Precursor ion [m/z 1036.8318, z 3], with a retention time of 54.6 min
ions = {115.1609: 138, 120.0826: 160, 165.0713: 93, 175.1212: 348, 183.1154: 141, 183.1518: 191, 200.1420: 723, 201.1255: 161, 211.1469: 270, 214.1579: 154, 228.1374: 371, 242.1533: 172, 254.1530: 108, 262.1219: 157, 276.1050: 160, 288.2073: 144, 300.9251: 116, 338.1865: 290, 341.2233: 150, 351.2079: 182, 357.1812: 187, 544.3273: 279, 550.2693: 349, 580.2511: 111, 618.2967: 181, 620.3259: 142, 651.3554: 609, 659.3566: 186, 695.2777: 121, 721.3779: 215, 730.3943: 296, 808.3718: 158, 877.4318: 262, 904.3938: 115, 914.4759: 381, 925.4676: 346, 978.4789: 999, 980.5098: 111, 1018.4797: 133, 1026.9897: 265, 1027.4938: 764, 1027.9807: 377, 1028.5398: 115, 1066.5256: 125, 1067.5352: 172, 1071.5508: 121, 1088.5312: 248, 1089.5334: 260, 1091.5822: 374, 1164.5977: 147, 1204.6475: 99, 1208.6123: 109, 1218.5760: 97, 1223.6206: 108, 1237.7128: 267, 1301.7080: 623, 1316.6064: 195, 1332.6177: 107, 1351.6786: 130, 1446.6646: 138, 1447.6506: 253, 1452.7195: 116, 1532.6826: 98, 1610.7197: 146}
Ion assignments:
immonium F	120.0826
y1	175.1212
a2	200.1420
b2	228.1374
y2	288.2073
b3	357.1812
y4	544.3273
b5	618.2967
y11(2+)	651.3554
y5	659.3566
y6	730.3943
y7	877.4318
b15(2+)	904.3938
y8-CH4SO	914.4759
y8	978.4789
y10	1204.6475
y11-CH4SO	1237.7128
y11	1301.7080
b11	1316.6064
b13	1532.6826
Assignment: NIENFVADHEFSEM[+15.9949]QPLITM[+15.9949]ADQQLR
Confidence: 0.99
Could also be: none found
Chemical formula: C133H206N36O46S2; Calculated monoisotopic mass: 3107.4328 Da; Precursor mass error: +13.1 ppm; Bonds covered: 14 of 25; Measured neutral mass: 3107.474 Da

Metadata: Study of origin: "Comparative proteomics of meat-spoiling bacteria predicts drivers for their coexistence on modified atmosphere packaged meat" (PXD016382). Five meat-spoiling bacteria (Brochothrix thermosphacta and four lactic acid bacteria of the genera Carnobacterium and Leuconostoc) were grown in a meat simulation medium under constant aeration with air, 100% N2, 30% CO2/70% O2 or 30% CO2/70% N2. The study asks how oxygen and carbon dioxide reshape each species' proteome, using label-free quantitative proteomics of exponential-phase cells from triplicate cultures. Sample details: material: bacterial cells; medium: meat simulation medium; time: exponential growth phase. The peptides come from proteins digested with trypsin. Fragment spectra were generated by HCD and measured on Q Exactive HF-X.